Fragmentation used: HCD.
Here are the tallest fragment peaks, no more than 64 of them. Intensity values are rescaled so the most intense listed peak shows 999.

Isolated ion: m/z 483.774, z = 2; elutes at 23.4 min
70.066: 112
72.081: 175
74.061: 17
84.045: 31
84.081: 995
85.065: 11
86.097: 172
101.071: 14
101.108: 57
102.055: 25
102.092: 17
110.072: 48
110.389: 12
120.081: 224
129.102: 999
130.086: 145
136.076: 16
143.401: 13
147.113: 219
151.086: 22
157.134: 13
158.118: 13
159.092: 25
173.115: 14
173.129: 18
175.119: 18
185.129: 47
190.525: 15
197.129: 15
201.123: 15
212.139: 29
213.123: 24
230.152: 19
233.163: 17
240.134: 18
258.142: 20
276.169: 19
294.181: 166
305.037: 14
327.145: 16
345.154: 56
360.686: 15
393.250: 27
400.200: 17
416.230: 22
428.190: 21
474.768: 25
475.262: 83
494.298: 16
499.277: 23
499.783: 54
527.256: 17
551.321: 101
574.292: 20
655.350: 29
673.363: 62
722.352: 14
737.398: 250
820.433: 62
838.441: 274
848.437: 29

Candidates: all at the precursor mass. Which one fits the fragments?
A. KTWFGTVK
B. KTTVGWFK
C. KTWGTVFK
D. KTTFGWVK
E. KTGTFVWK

Best fit: C
Tally of matched b and y ions: 7 for A, 7 for B, 12 for C, 5 for D and 5 for E.

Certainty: near certain
Peak identities: y1-H2O (129.102); immonium K-NH3 (84.081); y7 (838.441); y6 (737.398); immonium F (120.081); y1 (147.113); immonium V (72.081); y2 (294.181); y1-NH3 (130.086); y5 (551.321); precursor-NH3 2+ (475.262); b6 (673.363); b7 (820.433); a1 (101.108); int TWG (345.154); b2-H2O (212.139); b6-H2O (655.350); y3 (393.250); immonium W (159.092); precursor-H2O 2+ (474.768); b2-NH3 (213.123); b3 (416.230); int GTV (258.142); b5 (574.292); y2-H2O (276.169); b2 (230.152); int TV-CO (173.129); int GTV-H2O (240.134); immonium T (74.061); y4 (494.298); int TWG-H2O (327.145); y6-NH3 2+ (360.686); int TV (201.123)